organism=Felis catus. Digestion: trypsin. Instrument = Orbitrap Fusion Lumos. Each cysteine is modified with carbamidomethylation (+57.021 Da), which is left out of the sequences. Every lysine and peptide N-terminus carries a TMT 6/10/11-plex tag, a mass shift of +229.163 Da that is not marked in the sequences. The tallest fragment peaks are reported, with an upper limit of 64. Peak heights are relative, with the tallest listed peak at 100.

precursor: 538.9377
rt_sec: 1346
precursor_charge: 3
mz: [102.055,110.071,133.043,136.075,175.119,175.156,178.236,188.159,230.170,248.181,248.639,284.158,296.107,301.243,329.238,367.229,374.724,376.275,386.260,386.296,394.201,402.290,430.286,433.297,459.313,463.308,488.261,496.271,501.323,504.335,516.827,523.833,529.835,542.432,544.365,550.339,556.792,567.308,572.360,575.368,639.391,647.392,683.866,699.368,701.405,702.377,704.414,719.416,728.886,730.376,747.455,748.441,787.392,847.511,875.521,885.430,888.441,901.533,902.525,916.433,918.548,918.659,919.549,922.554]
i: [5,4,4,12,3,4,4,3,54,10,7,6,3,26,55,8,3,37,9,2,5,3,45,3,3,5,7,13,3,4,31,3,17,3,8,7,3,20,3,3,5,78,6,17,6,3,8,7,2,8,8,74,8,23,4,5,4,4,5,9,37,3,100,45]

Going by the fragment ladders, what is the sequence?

Precursor neutral mass is 1613.791 Da (m/z 538.9377, charge state 3+).

y-ion ladder, read starting at the C-terminus, from H2O plus a proton (19.018):
y1 376.275: +357.257 = K(+229.16)
y3 699.368: +323.093 = tentatively C(+57.02) + Y, order unknown
y(n) 885.430: +186.062 = tentatively W, or A + D, or E + G, order unknown
Difference between MH+ and the last y ion: 729.37 = a stretch that the mass alone does not identify

b ions, from the N-terminus, starting at a proton (1.007):
b1 367.229: +366.222 = H with the terminal +229.16
b2 496.271: +129.042 = E
b3 567.308: +71.037 = A
b4 730.376: +163.068 = Y
b5 787.392: +57.016 = G
b6 916.433: +129.041 = E
From the last b ion to the whole peptide (MH+, less water): 680.35 = a stretch that the mass alone does not identify

Putting the steps together: HEAYGE[323.093 Da]K. This is not a full sequence.

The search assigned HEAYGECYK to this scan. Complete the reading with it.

323.093 Da is C[+57.0215]Y, whose residues add up to 323.094.
The peptide's calculated mass is 1613.791 Da.

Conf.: near certain, 99%
Labelled peaks: 376.28 [y1 +K], 699.37 [y3 +CY], 885.43 [y5 +GE], 367.23 [b1 +H], 496.27 [b2 +E], 248.64 [b2++], 567.31 [b3 +A], 284.16 [b3++], 730.38 [b4 +Y], 787.39 [b5 +G], 394.20 [b5++], 916.43 [b6 +E], 702.38 [a4], 888.44 [a6], 102.06 [imm E], 110.07 [imm H], 133.04 [imm C(cam)], 136.08 [imm Y], 230.17 [intact tag]